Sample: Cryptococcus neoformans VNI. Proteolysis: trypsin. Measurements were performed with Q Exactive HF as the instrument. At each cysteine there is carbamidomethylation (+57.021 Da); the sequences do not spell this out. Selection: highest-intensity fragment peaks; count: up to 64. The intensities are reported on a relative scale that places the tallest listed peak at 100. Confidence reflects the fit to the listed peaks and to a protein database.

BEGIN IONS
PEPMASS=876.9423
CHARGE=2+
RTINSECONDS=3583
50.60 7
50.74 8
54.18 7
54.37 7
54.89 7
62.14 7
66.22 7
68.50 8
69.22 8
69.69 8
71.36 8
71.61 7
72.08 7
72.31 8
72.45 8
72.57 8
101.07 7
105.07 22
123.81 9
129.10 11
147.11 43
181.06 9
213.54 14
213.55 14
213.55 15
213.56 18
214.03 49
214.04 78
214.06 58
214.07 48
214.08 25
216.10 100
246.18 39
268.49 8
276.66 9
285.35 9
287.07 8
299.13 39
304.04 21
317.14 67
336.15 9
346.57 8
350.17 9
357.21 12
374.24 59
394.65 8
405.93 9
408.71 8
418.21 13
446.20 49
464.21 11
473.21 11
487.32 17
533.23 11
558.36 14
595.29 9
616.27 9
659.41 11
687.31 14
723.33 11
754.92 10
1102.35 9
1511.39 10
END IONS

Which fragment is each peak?
147.11 is y(1), 246.18 is y(2), 374.24 is y(3), 487.32 is y(4), 558.36 is y(5), 659.41 is y(6), 216.10 is b(2), 317.14 is b(3), 464.21 is b(4), 723.33 is b(7), 129.10 is y(1)-H2O, 357.21 is y(3)-NH3, 299.13 is b(3)-H2O, 446.20 is b(4)-H2O, 533.23 is b(5)-H2O, 336.15 is int TFS, 72.08 is imm V, 101.07 is imm Q

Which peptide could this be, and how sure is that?
SQTFSTAADGQTAIQVK
Est. probability: 99%

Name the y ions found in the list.
y1, y2, y3, y4, y5 and y6.

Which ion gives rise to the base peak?
m/z 216.10 = b(2); the first 2 residues (SQ), charge 1+.

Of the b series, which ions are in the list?
b2, b3, b4 and b7.